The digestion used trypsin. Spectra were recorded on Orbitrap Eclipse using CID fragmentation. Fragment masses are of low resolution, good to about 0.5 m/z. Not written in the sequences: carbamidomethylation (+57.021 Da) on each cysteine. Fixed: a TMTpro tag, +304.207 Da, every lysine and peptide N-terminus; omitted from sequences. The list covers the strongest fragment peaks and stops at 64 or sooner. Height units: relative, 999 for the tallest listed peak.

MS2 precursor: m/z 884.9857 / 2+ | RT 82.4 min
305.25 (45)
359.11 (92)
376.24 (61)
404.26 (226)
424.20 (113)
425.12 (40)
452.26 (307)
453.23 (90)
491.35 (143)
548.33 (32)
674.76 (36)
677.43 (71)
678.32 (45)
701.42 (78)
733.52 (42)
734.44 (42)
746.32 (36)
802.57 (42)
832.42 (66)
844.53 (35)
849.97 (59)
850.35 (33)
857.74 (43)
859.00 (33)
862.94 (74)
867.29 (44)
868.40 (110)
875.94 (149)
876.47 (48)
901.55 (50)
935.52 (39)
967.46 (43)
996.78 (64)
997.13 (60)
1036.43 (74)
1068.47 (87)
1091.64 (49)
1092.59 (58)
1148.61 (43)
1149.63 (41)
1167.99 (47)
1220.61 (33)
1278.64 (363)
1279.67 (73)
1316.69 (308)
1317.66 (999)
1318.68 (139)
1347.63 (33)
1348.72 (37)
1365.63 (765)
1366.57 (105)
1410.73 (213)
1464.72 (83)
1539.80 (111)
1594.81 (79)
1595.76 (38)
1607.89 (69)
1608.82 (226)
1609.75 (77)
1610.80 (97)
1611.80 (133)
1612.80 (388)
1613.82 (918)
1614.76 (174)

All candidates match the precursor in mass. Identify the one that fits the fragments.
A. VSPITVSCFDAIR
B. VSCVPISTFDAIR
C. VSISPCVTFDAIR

The answer is A, VSPITVSCFDAIR. Ion matches (b and y): 14 for A, 8 for B and 8 for C.

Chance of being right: 99%
Assignments:
ion	m/z
y3	359.11
a1	376.24
b1	404.26
b2	491.35
b4	701.42
b5	802.57
y7-18	850.35
y7	868.40
p-18^2	875.94
b6	901.55
y8	967.46
y9	1068.47
b8	1148.61
y11	1278.64
y11 M+1	1279.67
y12-18	1347.63
y12-17	1348.72
y12	1365.63
y12 M+1	1366.57
b10	1410.73
b11-17	1464.72
b12	1594.81
b12 M+1	1595.76